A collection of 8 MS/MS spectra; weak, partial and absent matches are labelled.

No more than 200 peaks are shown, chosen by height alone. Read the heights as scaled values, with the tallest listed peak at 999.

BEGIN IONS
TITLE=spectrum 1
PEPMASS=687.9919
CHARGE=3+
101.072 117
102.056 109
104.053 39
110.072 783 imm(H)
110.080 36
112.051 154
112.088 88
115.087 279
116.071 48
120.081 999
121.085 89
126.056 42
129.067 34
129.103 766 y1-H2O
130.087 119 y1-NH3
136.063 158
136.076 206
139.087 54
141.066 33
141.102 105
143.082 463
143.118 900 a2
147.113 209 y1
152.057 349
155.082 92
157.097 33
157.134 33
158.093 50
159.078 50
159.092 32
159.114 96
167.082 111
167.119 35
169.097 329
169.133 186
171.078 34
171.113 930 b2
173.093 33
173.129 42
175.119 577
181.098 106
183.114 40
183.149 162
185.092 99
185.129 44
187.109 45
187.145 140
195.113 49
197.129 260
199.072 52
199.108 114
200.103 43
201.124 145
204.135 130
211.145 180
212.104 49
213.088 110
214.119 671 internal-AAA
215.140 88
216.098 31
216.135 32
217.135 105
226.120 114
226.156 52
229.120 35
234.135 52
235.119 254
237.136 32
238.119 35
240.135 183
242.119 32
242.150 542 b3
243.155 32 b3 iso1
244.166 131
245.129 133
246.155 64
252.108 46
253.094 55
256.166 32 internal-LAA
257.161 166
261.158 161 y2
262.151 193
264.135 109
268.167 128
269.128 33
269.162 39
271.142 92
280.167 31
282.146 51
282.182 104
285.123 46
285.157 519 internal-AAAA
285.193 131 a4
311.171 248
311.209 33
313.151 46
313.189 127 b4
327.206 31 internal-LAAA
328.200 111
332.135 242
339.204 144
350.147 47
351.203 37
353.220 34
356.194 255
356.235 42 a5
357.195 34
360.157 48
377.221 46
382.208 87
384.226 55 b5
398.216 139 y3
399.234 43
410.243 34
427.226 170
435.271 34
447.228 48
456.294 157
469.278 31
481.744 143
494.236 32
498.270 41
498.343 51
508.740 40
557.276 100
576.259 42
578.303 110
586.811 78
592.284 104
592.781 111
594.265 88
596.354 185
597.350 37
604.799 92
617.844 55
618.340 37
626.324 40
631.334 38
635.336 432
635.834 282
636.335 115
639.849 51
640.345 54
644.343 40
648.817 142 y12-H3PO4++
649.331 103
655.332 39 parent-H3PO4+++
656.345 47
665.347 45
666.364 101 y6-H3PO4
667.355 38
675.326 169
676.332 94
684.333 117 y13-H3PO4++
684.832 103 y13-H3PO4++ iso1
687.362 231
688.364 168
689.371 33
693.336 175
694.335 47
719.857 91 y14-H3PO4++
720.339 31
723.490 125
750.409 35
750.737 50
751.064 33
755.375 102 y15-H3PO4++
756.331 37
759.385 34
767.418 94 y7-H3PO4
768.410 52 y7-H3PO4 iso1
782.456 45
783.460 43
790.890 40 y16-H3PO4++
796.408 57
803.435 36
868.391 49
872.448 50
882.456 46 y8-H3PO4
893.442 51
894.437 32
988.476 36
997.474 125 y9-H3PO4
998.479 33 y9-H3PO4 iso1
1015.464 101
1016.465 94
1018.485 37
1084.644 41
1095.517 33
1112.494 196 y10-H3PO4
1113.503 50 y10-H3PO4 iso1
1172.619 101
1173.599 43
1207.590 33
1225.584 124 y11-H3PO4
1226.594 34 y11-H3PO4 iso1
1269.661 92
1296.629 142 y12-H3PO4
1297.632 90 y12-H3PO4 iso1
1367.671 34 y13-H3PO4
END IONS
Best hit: GLAAAAAAAALDDDTAS[Phospho]KHNK (prob. 0.95)

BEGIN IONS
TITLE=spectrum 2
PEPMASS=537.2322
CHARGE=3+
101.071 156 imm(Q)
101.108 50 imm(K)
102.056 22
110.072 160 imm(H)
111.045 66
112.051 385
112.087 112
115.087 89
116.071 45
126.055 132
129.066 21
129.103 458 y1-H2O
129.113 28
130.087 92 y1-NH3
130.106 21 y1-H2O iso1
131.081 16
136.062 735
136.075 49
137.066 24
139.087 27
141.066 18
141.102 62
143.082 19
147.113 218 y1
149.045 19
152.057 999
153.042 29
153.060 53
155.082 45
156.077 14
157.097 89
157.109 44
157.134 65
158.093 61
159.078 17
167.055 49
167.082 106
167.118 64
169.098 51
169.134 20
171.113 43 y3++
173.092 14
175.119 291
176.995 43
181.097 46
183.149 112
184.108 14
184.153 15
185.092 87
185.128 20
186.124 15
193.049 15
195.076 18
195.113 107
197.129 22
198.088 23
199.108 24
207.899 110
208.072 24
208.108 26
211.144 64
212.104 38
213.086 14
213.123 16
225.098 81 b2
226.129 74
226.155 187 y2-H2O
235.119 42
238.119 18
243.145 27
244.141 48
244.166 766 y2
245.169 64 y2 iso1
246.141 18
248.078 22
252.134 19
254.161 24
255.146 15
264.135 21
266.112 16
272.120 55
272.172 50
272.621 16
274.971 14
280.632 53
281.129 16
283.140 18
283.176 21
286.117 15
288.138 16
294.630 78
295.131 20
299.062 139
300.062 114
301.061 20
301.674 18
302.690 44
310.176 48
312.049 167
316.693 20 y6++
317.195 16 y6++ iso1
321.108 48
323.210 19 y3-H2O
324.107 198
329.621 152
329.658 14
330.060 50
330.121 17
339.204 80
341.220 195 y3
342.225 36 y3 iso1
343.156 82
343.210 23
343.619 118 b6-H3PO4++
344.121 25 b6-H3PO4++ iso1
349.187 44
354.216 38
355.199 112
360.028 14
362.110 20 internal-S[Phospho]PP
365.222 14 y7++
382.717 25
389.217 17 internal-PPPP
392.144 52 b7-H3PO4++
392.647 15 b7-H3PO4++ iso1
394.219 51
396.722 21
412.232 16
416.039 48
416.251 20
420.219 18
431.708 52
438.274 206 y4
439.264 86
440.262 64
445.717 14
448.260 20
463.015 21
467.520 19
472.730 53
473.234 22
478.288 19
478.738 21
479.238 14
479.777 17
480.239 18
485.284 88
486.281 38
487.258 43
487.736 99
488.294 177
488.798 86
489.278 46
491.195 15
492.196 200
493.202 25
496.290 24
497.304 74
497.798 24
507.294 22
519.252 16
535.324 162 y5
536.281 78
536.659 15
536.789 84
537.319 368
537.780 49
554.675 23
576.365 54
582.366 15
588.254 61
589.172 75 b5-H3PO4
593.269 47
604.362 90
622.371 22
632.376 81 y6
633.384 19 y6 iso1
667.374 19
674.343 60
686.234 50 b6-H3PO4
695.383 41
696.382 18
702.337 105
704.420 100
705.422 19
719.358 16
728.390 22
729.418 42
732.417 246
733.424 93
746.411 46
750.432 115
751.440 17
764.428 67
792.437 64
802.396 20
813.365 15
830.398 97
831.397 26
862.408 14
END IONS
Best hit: SHS[Phospho]QS[Phospho]PPPPPPPPK (prob. 0.80) / S[Phospho]HSQS[Phospho]PPPPPPPPK (prob. 0.15)

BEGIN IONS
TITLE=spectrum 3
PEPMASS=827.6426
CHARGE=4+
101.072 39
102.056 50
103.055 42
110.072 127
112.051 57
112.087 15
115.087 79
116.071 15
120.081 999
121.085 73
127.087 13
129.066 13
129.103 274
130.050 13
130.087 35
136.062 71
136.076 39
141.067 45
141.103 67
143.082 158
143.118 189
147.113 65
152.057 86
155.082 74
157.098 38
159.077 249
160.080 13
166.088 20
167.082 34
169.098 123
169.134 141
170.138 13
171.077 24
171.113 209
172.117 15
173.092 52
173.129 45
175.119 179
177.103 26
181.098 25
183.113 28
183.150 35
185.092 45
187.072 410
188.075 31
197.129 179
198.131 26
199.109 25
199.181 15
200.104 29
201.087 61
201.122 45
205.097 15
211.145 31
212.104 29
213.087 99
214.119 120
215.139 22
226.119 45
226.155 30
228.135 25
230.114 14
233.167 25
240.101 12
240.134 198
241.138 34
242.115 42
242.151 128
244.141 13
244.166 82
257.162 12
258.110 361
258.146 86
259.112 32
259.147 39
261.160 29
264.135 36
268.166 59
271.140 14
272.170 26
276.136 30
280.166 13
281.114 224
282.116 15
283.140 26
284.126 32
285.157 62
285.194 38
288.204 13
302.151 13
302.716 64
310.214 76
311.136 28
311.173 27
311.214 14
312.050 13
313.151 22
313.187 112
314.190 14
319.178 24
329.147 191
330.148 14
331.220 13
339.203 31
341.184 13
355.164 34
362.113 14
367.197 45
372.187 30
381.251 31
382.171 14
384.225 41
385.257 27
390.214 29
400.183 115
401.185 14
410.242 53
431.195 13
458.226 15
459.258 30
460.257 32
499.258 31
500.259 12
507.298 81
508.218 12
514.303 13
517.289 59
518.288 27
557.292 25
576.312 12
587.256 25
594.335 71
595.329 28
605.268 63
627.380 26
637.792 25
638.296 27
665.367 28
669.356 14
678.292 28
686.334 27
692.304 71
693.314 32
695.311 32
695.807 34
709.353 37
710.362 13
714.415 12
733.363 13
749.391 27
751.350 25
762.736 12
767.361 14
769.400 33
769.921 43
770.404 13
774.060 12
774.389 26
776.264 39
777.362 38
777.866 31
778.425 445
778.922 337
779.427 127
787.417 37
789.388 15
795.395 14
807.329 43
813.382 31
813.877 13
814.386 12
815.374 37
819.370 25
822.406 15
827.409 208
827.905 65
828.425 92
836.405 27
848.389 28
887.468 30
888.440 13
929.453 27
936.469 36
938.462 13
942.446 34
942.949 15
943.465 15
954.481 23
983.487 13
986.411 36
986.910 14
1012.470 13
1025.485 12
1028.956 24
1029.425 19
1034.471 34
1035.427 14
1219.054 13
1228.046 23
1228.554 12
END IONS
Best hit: unassigned

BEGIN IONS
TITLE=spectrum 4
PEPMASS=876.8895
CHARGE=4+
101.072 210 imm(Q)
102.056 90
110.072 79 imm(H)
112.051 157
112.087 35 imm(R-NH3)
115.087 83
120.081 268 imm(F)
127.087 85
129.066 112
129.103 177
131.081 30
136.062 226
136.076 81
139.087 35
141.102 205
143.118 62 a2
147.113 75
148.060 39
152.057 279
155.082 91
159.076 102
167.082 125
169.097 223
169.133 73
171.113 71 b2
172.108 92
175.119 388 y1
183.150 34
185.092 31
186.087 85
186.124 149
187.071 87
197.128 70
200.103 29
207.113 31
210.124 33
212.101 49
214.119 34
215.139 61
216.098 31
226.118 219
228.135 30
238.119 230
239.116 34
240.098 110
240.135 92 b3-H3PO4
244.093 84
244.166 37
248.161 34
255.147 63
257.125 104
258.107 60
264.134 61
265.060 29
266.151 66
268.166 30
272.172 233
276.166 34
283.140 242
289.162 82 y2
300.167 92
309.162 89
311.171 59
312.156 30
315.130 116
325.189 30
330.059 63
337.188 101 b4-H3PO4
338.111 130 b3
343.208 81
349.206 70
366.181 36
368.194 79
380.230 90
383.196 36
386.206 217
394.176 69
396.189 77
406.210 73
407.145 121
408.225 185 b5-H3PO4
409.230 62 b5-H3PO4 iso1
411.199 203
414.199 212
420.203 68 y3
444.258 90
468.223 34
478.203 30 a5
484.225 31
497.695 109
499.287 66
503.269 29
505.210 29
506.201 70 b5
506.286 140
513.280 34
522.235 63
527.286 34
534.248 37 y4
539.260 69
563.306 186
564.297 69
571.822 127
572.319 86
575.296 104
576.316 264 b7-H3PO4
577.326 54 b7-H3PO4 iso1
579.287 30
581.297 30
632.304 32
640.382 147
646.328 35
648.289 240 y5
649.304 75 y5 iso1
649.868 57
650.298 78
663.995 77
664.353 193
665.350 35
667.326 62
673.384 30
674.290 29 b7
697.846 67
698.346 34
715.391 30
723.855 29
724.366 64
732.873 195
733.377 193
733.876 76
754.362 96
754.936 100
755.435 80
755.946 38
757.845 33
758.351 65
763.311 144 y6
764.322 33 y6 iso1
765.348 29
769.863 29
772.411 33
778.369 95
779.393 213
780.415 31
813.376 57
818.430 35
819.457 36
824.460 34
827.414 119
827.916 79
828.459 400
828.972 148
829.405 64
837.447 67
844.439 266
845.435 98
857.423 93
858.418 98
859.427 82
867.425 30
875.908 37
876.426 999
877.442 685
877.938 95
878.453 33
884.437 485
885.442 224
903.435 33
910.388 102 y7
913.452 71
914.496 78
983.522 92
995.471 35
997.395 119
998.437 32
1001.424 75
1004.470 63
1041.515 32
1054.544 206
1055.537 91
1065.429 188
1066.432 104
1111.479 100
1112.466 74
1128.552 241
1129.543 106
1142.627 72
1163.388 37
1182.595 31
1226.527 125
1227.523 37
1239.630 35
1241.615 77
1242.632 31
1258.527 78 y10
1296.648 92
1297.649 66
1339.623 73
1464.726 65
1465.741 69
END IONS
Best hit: VAS[Phospho]PAPAPGQQQQQQQHQQQFNSFDNNMNR as its M+1 isotope (prob. 0.98)

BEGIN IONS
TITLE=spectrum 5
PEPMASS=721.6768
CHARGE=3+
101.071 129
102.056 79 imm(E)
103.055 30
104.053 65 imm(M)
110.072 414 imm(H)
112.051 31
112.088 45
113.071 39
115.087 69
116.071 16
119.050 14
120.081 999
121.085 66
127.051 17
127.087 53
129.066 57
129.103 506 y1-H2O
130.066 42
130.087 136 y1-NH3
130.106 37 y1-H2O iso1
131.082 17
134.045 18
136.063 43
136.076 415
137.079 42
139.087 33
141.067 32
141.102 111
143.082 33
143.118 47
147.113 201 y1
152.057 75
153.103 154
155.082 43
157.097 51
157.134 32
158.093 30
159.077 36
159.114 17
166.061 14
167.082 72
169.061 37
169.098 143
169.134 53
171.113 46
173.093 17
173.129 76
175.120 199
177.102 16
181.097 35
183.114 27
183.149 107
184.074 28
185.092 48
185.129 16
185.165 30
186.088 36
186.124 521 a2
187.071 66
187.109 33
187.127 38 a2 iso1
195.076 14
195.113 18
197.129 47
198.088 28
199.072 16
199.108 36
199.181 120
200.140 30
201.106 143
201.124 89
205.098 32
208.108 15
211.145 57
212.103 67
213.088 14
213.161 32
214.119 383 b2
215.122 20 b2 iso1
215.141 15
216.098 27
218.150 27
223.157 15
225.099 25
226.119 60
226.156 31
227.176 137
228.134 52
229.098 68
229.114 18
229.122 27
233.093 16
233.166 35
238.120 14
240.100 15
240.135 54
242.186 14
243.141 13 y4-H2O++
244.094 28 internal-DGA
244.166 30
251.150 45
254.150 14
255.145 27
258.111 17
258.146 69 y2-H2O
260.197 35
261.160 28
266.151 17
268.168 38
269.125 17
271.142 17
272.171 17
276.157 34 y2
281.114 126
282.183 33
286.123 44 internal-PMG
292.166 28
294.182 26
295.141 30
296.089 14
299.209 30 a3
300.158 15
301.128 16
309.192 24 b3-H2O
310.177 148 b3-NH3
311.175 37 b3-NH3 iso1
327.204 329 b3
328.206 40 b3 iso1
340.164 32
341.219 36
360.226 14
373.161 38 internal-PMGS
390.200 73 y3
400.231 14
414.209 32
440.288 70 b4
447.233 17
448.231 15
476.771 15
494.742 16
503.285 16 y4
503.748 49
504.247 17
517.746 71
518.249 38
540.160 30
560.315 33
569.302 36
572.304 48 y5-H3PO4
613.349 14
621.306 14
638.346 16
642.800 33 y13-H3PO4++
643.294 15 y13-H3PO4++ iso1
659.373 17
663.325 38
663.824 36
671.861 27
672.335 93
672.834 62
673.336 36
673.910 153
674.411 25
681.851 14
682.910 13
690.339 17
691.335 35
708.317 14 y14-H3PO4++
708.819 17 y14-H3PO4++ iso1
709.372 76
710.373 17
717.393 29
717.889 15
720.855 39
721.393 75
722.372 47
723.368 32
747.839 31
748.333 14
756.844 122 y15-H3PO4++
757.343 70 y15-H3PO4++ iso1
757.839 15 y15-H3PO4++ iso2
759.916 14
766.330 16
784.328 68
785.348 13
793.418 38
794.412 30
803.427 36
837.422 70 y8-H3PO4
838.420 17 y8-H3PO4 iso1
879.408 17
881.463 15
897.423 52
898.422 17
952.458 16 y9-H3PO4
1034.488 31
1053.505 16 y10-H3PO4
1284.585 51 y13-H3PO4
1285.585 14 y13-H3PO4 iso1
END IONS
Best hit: NVLLLPMGSSTDGAHS[Phospho]INEK (prob. 0.98)

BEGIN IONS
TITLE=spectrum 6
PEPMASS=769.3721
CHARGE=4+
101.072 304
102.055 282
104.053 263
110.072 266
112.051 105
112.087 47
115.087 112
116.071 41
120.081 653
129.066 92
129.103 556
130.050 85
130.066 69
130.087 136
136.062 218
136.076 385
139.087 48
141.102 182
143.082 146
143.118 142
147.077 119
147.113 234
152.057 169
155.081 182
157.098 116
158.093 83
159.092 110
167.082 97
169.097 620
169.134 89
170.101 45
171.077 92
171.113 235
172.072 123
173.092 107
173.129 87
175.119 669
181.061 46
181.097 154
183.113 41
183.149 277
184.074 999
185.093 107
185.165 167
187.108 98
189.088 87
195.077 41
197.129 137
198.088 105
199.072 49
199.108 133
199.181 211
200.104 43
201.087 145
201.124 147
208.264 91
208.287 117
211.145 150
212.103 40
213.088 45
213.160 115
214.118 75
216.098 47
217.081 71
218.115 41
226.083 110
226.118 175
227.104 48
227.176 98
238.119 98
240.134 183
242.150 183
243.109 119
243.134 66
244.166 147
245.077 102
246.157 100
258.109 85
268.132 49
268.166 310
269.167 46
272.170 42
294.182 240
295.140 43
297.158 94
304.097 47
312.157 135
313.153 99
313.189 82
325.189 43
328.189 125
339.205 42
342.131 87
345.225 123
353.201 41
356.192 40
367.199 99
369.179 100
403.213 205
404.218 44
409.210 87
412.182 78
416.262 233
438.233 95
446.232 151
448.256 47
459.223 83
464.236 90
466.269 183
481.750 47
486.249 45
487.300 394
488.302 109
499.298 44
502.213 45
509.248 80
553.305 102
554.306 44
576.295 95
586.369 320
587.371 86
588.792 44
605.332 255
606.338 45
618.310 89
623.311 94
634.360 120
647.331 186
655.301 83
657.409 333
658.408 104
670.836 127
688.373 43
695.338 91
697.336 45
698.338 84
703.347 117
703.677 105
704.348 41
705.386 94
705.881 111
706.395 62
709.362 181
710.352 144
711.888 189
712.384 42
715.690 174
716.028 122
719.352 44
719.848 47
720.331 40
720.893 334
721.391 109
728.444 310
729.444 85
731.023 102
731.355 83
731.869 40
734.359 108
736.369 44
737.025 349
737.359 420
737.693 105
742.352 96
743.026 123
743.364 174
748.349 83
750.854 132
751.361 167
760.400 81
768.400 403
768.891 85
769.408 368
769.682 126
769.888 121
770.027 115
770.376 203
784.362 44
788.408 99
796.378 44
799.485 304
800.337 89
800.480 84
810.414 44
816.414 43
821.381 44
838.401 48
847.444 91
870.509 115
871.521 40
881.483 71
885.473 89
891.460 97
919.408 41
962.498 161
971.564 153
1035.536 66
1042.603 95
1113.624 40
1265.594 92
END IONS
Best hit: none found

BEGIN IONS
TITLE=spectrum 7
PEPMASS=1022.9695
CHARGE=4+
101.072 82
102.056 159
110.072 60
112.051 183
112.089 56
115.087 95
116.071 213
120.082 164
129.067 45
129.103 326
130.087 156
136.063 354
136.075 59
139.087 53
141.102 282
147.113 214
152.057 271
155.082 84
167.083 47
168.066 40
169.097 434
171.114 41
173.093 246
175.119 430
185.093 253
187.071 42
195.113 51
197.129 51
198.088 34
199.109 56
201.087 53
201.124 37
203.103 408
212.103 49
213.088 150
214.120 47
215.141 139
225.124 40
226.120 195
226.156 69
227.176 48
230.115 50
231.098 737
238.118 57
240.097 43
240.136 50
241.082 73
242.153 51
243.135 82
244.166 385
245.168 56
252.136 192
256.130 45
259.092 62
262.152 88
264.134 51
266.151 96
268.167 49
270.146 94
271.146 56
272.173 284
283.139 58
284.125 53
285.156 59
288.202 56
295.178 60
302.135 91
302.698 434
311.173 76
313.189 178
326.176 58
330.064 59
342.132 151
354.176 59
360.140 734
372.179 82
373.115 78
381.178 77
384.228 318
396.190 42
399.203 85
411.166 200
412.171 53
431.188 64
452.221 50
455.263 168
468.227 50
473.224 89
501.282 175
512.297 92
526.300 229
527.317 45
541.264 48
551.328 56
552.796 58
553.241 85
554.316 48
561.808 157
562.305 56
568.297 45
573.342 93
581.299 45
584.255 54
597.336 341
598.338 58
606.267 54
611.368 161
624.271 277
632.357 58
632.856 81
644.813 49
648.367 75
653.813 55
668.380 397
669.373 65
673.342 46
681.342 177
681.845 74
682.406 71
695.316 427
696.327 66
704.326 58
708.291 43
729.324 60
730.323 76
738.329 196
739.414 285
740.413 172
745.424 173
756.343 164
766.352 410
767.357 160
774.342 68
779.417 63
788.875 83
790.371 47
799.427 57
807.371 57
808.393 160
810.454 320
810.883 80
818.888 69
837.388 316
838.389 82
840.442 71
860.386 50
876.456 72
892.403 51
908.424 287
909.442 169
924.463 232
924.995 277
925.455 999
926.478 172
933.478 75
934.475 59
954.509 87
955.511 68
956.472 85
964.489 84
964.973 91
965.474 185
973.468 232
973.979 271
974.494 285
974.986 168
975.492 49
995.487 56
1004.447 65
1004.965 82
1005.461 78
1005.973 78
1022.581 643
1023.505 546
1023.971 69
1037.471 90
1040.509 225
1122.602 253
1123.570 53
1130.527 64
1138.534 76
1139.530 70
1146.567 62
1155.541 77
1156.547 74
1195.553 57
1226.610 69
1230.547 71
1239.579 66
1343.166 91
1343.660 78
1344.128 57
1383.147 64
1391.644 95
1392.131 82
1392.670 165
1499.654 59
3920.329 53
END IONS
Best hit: not identified

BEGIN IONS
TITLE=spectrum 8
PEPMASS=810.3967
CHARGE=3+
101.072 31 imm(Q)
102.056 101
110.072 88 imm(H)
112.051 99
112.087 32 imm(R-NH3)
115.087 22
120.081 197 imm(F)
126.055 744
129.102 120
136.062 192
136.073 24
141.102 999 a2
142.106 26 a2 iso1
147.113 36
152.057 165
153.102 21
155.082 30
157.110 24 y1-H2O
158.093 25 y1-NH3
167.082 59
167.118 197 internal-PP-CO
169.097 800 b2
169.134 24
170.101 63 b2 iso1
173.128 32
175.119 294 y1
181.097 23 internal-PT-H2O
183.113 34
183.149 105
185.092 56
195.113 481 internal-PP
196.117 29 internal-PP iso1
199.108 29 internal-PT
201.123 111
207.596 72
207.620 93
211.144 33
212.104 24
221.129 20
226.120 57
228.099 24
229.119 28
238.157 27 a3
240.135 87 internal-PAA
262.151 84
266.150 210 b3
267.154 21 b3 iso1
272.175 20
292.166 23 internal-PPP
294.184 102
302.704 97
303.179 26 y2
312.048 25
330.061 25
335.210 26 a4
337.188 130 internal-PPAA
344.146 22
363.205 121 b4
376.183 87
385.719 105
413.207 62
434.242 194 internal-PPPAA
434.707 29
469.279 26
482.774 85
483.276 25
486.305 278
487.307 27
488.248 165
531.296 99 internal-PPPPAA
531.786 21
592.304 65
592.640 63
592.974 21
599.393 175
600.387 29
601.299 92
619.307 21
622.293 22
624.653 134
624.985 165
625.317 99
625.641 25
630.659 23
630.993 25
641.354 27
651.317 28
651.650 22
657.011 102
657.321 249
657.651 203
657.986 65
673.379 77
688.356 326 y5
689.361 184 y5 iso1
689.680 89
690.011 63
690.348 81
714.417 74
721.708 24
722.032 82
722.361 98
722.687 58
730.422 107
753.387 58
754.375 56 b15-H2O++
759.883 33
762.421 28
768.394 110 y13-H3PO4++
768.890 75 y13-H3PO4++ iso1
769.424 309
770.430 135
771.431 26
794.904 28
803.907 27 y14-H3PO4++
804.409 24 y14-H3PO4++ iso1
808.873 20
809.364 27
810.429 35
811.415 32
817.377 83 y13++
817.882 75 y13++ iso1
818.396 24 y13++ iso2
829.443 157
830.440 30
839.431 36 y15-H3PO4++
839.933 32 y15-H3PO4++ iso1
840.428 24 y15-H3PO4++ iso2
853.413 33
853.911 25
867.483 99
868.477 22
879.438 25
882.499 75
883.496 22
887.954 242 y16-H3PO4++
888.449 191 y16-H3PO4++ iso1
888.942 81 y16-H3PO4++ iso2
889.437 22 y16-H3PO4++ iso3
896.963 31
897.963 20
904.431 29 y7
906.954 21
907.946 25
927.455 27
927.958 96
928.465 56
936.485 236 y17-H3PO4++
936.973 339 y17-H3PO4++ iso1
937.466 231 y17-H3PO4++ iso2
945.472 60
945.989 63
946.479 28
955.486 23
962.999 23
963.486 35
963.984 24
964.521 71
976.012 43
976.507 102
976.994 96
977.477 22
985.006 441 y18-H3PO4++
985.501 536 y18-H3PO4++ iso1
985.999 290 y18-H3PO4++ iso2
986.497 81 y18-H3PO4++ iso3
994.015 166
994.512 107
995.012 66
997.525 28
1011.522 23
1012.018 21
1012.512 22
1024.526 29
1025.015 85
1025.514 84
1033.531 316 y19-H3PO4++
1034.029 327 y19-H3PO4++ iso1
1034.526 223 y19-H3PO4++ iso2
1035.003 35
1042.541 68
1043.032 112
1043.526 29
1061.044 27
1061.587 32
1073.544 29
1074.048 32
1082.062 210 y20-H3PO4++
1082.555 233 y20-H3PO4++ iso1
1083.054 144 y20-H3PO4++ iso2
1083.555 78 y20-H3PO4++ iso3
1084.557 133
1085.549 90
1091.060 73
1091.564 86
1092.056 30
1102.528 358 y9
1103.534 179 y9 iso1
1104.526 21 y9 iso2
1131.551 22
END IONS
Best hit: APPPPPPAAPPRT[Phospho]PTTDTFHQR (prob. 0.95)

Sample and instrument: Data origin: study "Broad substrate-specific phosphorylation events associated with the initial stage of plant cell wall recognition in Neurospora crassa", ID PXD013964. This one is from Neurospora crassa. Analysis was carried out on Q Exactive.